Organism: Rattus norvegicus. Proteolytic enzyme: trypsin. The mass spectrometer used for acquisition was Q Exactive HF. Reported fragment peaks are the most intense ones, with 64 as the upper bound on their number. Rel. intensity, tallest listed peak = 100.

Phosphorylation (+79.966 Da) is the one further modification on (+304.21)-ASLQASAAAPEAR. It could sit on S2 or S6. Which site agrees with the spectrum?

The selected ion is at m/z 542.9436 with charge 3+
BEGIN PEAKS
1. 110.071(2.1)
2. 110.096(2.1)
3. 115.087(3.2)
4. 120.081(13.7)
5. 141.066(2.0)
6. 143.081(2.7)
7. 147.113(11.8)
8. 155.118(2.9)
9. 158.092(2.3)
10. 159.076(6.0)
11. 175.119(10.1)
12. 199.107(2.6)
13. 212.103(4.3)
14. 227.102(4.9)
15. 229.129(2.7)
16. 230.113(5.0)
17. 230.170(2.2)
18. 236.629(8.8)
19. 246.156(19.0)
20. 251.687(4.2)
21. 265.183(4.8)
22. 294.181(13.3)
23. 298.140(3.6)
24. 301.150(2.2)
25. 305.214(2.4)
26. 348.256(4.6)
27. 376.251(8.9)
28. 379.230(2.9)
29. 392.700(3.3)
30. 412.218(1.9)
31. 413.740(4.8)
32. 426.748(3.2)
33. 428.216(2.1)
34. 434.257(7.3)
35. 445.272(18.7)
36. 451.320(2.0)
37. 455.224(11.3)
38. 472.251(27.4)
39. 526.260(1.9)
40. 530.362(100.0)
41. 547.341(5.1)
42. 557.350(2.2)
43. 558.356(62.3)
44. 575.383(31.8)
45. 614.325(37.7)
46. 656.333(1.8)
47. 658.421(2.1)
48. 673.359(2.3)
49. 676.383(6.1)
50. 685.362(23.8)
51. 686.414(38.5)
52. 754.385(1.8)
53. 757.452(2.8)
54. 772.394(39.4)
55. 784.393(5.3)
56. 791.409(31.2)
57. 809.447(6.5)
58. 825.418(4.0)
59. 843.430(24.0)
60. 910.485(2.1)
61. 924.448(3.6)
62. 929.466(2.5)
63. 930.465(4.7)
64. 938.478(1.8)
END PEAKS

The modification is assigned to S2: (+304.21)-AS(+79.97)LQASAAAPEAR. Agreement with y8 at 772.394, b4 at 784.393 and y9 at 843.430 is found for S2 but not for S6.

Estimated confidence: 0.99
Fragment assignments: y1 +R at 175.119 | y2 +A at 246.156 | y4 +PE at 472.251 | y4++ at 236.629 | y6 +AA at 614.325 | y7 +A at 685.362 | y8 +S at 772.394 | y9 +A at 843.430 | b1 +(+304.21)-A at 376.251 | b3 +S(+79.97)L at 656.333 | b4 +Q at 784.393 | y1-NH3 at 158.092 | y2-NH3 at 229.129 | y4-NH3 at 455.224 | y5-NH3 at 526.260 | y8-H2O at 754.385 | y9-H2O at 825.418 | b2-H3PO4 at 445.272 | b3-H3PO4 at 558.356 | b4-H3PO4 at 686.414 | b5-H3PO4 at 757.452 | b6-H2O at 924.448 | a1 at 348.256 | AA-CO internal at 115.087 | AS-H2O internal at 141.066 | AA internal at 143.081 | AS internal at 159.076 | PE-CO internal at 199.107 | ASA-H2O internal at 212.103 | PE internal at 227.102 | ASA internal at 230.113 | APE internal at 298.140 | ASAA internal at 301.150 | cleaved tag at 305.214